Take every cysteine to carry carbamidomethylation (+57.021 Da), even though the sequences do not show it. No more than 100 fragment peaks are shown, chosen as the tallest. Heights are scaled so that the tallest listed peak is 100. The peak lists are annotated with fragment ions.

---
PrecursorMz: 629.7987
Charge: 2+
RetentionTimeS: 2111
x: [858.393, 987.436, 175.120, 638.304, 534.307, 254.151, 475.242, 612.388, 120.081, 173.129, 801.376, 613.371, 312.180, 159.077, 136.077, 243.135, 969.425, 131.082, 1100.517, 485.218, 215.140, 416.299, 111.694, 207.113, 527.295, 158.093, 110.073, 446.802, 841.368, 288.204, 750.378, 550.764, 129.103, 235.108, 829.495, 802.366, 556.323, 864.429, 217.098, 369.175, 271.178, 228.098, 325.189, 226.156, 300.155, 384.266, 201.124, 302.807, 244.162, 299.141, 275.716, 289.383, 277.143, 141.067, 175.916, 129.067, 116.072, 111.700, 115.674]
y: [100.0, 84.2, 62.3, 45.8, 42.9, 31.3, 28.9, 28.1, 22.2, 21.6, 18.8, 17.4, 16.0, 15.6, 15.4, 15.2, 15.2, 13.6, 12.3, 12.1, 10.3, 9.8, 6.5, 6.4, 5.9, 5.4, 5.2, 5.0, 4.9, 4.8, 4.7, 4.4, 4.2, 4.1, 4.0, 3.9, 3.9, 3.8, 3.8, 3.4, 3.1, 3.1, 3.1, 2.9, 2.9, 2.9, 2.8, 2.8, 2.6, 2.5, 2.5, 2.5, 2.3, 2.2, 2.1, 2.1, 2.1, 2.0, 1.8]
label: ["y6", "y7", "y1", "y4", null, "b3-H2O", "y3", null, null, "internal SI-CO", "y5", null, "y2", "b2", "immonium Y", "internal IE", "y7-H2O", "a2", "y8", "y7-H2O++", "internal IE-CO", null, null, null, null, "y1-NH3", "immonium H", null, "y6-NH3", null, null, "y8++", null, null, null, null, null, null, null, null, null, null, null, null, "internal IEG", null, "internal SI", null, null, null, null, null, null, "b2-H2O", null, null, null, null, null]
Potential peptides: {"ASIEGYYYHR": "99%"}
PTMs: none
Formula: C58H79N15O17
Calculated monoisotopic mass: 1257.5778 Da
Error: +4.0 ppm
Cleavages seen: 8 of 9
Protein match: Glucose-induced degradation protein 4 homolog (GID4, Q8IVV7)
Location: 267-276
Taxon: Homo sapiens
Precursor neutral mass: 1257.583 Da

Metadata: Species: Homo sapiens. Fragmentation: HCD.